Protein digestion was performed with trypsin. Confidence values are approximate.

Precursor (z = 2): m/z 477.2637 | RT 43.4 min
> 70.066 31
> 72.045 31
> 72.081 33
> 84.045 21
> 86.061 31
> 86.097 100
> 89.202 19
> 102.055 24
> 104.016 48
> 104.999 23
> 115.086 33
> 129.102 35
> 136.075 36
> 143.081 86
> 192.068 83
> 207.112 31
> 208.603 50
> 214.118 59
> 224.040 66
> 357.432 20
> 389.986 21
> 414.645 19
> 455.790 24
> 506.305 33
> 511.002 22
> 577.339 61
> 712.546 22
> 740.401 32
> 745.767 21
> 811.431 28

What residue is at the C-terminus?
It is arginine (R).

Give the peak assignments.
| m/z | ion |
|---|---|
| 506.305 | y4 |
| 577.339 | y5 |
| 740.401 | y6 |
| 811.431 | y7 |
| 143.081 | b2 |
| 214.118 | b3 |
| 115.086 | a2 |
| 86.097 | immonium L/I |
| 136.075 | immonium Y |

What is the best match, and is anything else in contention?
1. AAAYAFAIR (99%)

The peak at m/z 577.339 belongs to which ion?
You are looking at y5 at m/z 577.339, which corresponds to the last 5 residues (AFAIR), charge 1+.